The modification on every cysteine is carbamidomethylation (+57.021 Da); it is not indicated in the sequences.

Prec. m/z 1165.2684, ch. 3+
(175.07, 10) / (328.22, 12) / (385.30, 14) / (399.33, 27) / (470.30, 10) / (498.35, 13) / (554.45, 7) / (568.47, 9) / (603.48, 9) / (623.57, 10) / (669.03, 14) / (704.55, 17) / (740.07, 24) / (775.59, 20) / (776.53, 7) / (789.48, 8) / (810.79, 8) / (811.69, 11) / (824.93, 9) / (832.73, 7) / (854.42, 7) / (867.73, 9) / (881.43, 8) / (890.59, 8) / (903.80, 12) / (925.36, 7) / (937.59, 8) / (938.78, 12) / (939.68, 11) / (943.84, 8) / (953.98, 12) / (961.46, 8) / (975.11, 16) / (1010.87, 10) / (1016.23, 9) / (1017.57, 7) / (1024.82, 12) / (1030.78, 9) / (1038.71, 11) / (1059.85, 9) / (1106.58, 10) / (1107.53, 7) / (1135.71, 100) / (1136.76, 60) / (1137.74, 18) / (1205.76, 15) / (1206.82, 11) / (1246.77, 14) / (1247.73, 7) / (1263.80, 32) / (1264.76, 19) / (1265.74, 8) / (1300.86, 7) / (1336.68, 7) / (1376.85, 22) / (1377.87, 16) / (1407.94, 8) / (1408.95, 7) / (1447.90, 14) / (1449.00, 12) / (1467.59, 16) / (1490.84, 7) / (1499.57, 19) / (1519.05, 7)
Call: VLDAVPPSTHPMTQLVM(ox)AAAALQPTSELAQAYR (45%); else VLDAVPPSTHPM(ox)TQLVMAAAALQPTSELAQAYR (40%)
Too few site-determining ions to place the modification firmly.
Protein match: Citrate synthase (TGME49_268890, S8GIJ1)
Position in protein: 246-278
Taxon: Toxoplasma gondii
Precursor neutral mass: 3492.783 Da
Peak annotations for the leading candidate: 328.22 is b3, 399.33 is b4, 498.35 is b5, 568.47 is y10 2+, 623.57 is b12 2+, 704.55 is y6-NH3, 937.59 is y8, 953.98 is y18 2+, 1010.87 is y19 2+, 1017.57 is b10, 1038.71 is y9, 1059.85 is b21 2+, 1135.71 is y10, 1136.76 is y10 13C, 1246.77 is y11-NH3, 1247.73 is y11-NH3 13C, 1263.80 is y11, 1264.76 is y11 13C, 1376.85 is y12, 1377.87 is y12 13C, 1447.90 is y13, 1449.00 is y13 13C, 1519.05 is y14

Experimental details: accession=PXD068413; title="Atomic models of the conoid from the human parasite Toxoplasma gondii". The sample was obtained from Toxoplasma gondii. Cryo-EM structures of the Toxoplasma gondii conoid complexes were determined and conoid proteins identified. Proteomics of isolated conoid preparations (gel-separated, pooled sections) supported protein identification; a single run is deposited. Protease used: trypsin. Analysis was carried out on Orbitrap Eclipse. The fragment scans are low resolution (about ±0.5 m/z).